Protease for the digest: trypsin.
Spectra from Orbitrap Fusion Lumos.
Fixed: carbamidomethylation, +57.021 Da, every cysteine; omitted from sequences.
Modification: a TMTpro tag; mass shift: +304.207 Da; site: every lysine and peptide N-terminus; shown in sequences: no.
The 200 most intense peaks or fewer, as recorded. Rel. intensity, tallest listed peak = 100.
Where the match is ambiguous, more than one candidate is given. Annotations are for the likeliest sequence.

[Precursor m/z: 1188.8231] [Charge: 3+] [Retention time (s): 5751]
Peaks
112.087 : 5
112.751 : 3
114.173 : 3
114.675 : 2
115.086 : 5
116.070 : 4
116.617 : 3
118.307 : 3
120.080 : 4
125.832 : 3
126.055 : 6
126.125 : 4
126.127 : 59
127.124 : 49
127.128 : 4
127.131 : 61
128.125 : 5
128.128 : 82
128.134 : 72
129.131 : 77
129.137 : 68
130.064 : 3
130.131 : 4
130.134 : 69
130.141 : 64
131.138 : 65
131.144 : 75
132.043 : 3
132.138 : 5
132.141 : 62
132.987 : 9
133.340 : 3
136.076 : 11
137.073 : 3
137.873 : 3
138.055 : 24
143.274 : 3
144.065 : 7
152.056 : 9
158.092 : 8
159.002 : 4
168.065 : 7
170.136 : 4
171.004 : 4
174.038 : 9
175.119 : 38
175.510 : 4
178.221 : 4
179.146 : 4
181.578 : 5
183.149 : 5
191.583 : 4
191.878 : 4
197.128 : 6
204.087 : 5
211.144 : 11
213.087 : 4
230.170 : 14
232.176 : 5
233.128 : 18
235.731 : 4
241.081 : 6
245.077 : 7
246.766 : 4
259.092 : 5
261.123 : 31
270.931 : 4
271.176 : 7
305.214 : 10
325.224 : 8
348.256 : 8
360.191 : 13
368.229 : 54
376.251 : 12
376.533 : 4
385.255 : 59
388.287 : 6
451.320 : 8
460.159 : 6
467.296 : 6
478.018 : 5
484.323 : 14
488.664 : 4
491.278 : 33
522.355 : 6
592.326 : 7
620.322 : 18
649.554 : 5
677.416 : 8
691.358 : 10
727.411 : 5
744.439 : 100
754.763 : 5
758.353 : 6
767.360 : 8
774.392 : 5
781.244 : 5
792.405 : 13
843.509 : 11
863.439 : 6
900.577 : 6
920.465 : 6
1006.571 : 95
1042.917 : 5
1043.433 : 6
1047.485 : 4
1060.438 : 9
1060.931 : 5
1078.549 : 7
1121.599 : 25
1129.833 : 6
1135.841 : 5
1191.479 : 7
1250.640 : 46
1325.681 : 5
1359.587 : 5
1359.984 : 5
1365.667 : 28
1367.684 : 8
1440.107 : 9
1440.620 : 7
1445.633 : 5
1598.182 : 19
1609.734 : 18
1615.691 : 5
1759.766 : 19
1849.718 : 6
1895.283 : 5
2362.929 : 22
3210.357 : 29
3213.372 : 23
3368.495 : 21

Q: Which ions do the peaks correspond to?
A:
y_1 +R: 175.12
y_3 +PL: 385.26
y_4 +V: 484.32
y_6 +PY: 744.44
y_7 +V: 843.51
y_8 +Y: 1006.57
y_9 +D: 1121.60
y_10 +E: 1250.64
y_11 +D: 1365.67
y_13 +ED: 1609.73
b_1 +A: 376.25
b_2 +D: 491.28
b_3 +E: 620.32
b_4 +A: 691.36
b_5 +T: 792.41
b_6 +A: 863.44
b_7 +G: 920.47
y_1-NH3: 158.09
y_2-NH3: 271.18
y_3-NH3: 368.23
y_4-NH3: 467.30
y_6-NH3: 727.41
b_5-H2O: 774.39
a_1: 348.26
a_3: 592.33
internal-PL-CO: 183.15
internal-VP: 197.13
internal-PL: 211.14
internal-PY-CO: 233.13
internal-DE: 245.08
internal-PY: 261.12
internal-YVP: 360.19
imm. R-NH3: 112.09
imm. Y: 136.08
intact tag: 305.21
reporter ion: 126.13
reporter ion: 126.13
reporter ion: 127.12
reporter ion: 127.13
reporter ion: 127.13
reporter ion: 128.13
reporter ion: 128.13
reporter ion: 128.13
reporter ion: 129.13
reporter ion: 129.14
reporter ion: 130.13
reporter ion: 130.13
reporter ion: 130.14
reporter ion: 131.14
reporter ion: 131.14
reporter ion: 132.14
reporter ion: 132.14

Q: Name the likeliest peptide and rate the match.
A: ADEATAGGS(ph)RS(ph)EDEDEDDEDYVPYVPLR (prob. 99%)

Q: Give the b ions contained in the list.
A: b1, b2, b3, b4, b5, b6 and b7.

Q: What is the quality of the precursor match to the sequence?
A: Calculation gives m/z 1188.8227, hence an error of +0.3 ppm.

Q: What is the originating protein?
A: Probable ATP-dependent RNA helicase DDX41 (Ddx41, Q91VN6), residues 13 to 40.

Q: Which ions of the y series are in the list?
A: y1, y3, y4, y6, y7, y8, y9, y10, y11 and y13.